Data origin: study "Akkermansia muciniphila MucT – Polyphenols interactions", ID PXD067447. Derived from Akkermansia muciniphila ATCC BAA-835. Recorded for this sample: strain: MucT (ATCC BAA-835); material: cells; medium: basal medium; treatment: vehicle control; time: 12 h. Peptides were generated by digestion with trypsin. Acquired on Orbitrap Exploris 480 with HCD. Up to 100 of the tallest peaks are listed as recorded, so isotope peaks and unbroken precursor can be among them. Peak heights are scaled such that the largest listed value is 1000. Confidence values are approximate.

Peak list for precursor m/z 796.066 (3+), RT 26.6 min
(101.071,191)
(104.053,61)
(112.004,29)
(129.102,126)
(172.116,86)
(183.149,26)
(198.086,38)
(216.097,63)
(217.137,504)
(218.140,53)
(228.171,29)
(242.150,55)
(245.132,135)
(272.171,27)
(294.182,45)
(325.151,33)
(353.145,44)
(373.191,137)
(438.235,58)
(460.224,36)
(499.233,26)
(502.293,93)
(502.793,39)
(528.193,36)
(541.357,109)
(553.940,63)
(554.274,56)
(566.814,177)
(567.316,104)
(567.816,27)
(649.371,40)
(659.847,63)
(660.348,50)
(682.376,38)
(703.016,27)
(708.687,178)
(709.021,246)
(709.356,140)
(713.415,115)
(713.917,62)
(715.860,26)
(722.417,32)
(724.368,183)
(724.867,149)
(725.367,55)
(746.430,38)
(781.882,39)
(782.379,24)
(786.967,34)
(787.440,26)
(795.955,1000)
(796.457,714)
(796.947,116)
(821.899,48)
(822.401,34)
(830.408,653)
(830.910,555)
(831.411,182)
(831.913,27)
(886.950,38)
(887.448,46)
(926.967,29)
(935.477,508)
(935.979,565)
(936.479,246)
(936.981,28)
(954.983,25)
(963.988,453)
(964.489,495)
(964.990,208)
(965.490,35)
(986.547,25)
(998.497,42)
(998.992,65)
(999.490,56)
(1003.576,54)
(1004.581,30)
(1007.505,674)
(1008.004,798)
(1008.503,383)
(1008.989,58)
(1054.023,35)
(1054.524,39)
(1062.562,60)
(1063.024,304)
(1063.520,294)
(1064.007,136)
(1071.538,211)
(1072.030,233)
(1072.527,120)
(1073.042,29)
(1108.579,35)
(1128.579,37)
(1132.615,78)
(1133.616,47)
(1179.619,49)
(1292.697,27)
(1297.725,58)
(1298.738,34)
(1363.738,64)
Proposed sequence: MIQSGPLPDEADEPHLDRLPR - very high, 99%
Modifications: none | Molecular formula: C102H164N30O34S | Monoisotopic mass: 2385.1747 Da | Share of listed intensity explained: 69% | Backbone bonds with an ion: 13 of 20 | From protein: AMP nucleosidase (Amuc_1504, B2UL52) | Protein positions: 298-318 | Protein's organism: Akkermansia muciniphila | Order not fixed by the main ion series: M1-I2, A11-D12, P14-D17, R18-L19, P20-R21
Fragment annotation: 101.071: imm Q, 104.053: imm M, 198.086: internal QS-H2O, 216.097: internal QS, 217.137: a2, 218.140: a2 isotope, 242.150: internal IQ, 245.132: b2, 272.171: y2, 373.191: b3, 460.224: b4, 499.233: b5-H2O, 502.293: y8^2+, 502.793: y8^2+ isotope, 528.193: internal PDEAD, 541.357: y4, 566.814: y9^2+, 567.316: y9^2+ isotope, 567.816: y9^2+ 2nd isotope, 659.847: y11^2+, 660.348: y11^2+ isotope, 715.860: y12-NH3^2+, 724.368: y12^2+, 724.867: y12^2+ isotope, 725.367: y12^2+ 2nd isotope, 781.882: y13^2+, 782.379: y13^2+ isotope, 821.899: y14-NH3^2+, 822.401: y14-NH3^2+ isotope, 830.408: y14^2+, 830.910: y14^2+ isotope, 831.411: y14^2+ 2nd isotope, 831.913: y14^2+ 3rd isotope, 886.950: y15^2+, 887.448: y15^2+ isotope, 926.967: y16-NH3^2+, 935.477: y16^2+, 935.979: y16^2+ isotope, 936.479: y16^2+ 2nd isotope, 936.981: y16^2+ 3rd isotope, 954.983: y17-H2O^2+, 963.988: y17^2+, 964.489: y17^2+ isotope, 964.990: y17^2+ 2nd isotope, 965.490: y17^2+ 3rd isotope, 986.547: y8-NH3, 998.497: y18-H2O^2+, 998.992: y18-NH3^2+, 999.490: y18-NH3^2+ isotope, 1003.576: y8, 1004.581: y8 isotope, 1007.505: y18^2+, 1008.004: y18^2+ isotope, 1008.503: y18^2+ 2nd isotope, 1063.024: y19-NH3^2+, 1063.520: y19-NH3^2+ isotope, 1071.538: y19^2+, 1132.615: y9, 1133.616: y9 isotope